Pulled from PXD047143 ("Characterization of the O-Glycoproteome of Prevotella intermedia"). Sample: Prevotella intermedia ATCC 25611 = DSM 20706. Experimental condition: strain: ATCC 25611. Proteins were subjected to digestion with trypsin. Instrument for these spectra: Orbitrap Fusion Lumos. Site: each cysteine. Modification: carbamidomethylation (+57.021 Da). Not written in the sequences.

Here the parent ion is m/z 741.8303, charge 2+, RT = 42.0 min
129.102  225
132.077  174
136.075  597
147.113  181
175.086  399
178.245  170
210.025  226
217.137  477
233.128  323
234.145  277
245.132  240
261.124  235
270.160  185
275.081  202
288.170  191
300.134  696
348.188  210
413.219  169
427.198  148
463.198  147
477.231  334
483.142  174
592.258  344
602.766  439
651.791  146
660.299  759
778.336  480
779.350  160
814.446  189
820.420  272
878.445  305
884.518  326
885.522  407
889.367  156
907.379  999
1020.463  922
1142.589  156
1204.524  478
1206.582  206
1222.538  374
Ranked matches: {"YPW[Oxidation]IEWDENSK": 0.90}
Elemental formula: C69H91N15O22 | Calculated mass: 1481.6463 Da | Precursor error: -0.2 ppm | Share of listed intensity explained: 65% | Cleavages seen: 10 of 10 | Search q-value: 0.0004 | From protein: Small ribosomal subunit protein uS4 (rpsD, A0A0H5BM77) | Residues: 163-173 | Measured neutral mass: 1481.646 Da | Residues the ladder does not order: none
Annotated peaks:
mz,ion
129.10,y1-H2O
136.08,imm(Y)
147.11,y1
233.13,a2
234.15,y2
261.12,b2
300.13,internal PW[Oxidation]
348.19,y3
413.22,internal PW[Oxidation]I
463.20,b3
477.23,y4
592.26,y5
602.77,y9-H2O++
651.79,y10-NH3++
660.30,y10++
778.34,y6
889.37,y7-H2O
907.38,y7
1020.46,y8
1204.52,y9-H2O
1222.54,y9